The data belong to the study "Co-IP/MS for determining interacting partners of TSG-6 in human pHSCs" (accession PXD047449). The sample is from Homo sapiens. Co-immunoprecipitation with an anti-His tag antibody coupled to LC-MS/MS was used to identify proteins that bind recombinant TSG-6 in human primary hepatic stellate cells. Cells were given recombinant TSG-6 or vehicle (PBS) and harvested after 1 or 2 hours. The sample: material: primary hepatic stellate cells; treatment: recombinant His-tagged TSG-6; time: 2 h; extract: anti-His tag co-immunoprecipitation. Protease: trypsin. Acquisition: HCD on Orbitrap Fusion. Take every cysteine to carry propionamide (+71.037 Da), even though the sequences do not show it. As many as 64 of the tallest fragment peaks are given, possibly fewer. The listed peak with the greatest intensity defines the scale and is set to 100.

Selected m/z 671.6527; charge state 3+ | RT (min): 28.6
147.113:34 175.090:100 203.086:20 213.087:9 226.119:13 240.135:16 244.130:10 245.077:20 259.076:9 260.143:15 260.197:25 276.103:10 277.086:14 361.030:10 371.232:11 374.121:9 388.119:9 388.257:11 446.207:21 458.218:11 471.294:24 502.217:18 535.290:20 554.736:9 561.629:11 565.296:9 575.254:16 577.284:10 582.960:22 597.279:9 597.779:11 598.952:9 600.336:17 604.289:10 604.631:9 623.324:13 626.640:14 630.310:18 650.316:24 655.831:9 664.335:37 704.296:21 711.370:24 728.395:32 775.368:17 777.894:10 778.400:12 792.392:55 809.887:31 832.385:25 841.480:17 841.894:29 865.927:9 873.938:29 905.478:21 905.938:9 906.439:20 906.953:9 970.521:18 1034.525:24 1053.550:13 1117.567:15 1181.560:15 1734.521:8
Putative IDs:
#1 AMKDEEKM(ox)ELQEM(ox)QLK (confidence 0.50)
#2 AMKDEEKM(ox)EIQEM(ox)QLK (confidence 0.50)
Leucine and isoleucine cannot be told apart here.
Neutral mass: 2011.936 Da
Ions assigned, taking the likeliest candidate:
- 147.11: y_1
- 175.09: a_2
- 203.09: b_2
- 244.13: internal-KD
- 245.08: internal-DE
- 259.08: internal-M(ox)E-18
- 260.14: internal-MK
- 260.20: y_2
- 276.10: internal-M(ox)Q
- 277.09: internal-M(ox)E
- 371.23: y_3-17
- 374.12: internal-DEE
- 388.26: y_3
- 446.21: b_4
- 471.29: y_4-64
- 502.22: internal-KDEE
- 535.29: y_4
- 554.74: b_9^2
- 575.25: b_5
- 600.34: y_5-64
- 604.29: y_14^3
- 650.32: parent-64^3
- 664.34: y_5
- 704.30: b_6
- 728.40: y_6-64
- 775.37: y_6-17
- 792.39: y_6
- 809.89: y_13-64^2
- 832.39: b_7
- 841.48: y_7-64
- 841.89: y_13^2
- 873.94: y_14-64^2
- 905.48: y_7
- 905.94: y_14^2
- 970.52: y_8-64
- 1034.53: y_8
- 1117.57: y_9-64
- 1181.56: y_9